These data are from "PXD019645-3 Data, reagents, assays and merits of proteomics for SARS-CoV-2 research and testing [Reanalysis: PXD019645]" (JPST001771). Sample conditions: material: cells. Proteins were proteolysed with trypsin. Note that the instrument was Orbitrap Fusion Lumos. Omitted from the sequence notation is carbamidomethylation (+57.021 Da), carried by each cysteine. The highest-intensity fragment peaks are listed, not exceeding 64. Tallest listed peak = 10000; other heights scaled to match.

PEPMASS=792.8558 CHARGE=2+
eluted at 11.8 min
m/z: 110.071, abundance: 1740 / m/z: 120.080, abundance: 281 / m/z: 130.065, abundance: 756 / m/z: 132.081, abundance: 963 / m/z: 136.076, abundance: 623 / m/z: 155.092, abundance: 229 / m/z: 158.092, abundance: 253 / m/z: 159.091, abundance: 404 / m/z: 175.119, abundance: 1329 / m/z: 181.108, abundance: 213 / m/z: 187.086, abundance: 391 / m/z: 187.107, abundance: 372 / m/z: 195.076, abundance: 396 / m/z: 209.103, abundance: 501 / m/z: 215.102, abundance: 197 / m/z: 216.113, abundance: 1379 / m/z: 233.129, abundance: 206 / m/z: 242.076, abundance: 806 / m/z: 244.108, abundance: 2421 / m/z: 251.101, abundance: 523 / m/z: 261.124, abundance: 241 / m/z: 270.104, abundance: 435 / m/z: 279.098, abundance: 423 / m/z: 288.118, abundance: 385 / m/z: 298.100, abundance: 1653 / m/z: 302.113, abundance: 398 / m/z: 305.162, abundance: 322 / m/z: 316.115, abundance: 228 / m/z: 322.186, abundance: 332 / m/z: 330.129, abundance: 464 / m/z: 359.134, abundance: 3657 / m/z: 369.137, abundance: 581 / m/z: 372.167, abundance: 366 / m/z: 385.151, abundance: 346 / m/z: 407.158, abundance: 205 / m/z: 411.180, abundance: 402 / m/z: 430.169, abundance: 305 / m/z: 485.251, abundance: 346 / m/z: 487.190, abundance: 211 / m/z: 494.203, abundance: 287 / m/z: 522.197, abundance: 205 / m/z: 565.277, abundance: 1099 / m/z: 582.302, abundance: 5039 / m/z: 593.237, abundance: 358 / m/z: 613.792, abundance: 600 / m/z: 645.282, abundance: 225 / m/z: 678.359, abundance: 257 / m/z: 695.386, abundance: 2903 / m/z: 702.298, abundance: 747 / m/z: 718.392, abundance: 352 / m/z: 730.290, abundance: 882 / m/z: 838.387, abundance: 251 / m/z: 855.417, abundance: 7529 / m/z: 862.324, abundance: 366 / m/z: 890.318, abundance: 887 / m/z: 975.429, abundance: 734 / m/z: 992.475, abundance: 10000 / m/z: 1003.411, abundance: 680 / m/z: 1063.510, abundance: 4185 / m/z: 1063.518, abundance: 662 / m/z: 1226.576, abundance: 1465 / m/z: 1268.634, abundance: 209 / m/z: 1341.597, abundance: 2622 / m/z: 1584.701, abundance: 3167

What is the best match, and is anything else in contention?
GWDYAHCLPYFR
How sure: very strong, 99%

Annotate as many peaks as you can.
110.07 is H immonium; 120.08 is F immonium; 136.08 is Y immonium; 158.09 is y1-NH3; 159.09 is W immonium; 175.12 is y1; 181.11 is int. AH-CO; 209.10 is int. AH; 216.11 is a2; 233.13 is int. PY-CO; 244.11 is b2; 251.10 is int. DY-CO; 261.12 is int. PY; 279.10 is int. DY; 302.11 is int. WD; 305.16 is y2-NH3; 322.19 is y2; 359.13 is b3; 372.17 is int. YAH; 411.18 is int. HCL; 485.25 is y3; 487.19 is int. DYAH; 494.20 is a4; 522.20 is b4; 565.28 is y4-NH3; 582.30 is y4; 593.24 is b5; 613.79 is y9 2+; 678.36 is y5-NH3; 695.39 is y5; 702.30 is a6; 730.29 is b6; 838.39 is y6-NH3; 855.42 is y6; 862.32 is a7; 890.32 is b7; 992.48 is y7; 1003.41 is b8; 1063.52 is y8; 1226.58 is y9; 1341.60 is y10; 1584.70 is p

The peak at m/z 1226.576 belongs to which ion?
That's y9 at m/z 1226.576, in other words the last 9 residues (YAHCLPYFR), charge 1+.

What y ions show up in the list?
y1, y2, y3, y4, y5, y6, y7, y8, y9 and y10.

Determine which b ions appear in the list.
b2, b3, b4, b5, b6, b7 and b8.